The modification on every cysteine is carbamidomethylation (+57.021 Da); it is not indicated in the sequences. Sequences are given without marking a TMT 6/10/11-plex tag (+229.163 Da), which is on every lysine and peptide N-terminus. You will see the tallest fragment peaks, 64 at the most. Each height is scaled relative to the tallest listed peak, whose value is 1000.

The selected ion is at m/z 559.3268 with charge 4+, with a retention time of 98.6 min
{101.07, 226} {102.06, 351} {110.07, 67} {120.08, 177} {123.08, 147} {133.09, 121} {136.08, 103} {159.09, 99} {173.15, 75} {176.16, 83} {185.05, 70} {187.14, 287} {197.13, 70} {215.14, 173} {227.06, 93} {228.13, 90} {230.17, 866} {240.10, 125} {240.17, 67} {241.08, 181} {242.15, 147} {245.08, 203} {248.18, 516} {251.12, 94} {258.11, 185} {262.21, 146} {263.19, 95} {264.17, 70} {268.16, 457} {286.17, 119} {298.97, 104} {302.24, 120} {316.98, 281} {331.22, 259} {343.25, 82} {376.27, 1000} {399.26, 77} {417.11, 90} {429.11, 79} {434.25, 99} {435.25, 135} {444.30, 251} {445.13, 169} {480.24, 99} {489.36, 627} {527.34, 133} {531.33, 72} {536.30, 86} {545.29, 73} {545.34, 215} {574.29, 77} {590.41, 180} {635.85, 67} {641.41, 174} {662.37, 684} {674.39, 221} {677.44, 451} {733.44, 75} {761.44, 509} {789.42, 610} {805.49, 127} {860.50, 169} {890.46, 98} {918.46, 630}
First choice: TLTEDEIATILQSTLK
Confidence: 99%
PTMs: only the fixed ones
Elemental formula: C93[13C]8H174N20[15N]2O33
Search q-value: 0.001
Organism: Mus musculus
Measured neutral mass: 2233.278 Da
Marked peaks:
101.07: imm Q
102.06: imm E
230.17: tag ion
268.16: internal IAT-H2O
286.17: internal IAT
331.22: b1
376.27: y1
399.26: internal IATI
444.30: b2
489.36: y2
527.34: b3-H2O
545.34: b3
590.41: y3
674.39: b4
677.44: y4
789.42: b5
805.49: y5
890.46: a6
918.46: b6

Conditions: Taxon: Mus musculus. Conditions of this sample: material: CD4+ T cell blasts; extract: streptavidin affinity purification; mixed: p110δ-AviTag vs control pull-down, unstimulated vs TCR-stimulated. Proteins were subjected to digestion with trypsin. Spectra from Q Exactive Plus, fragmentation method HCD.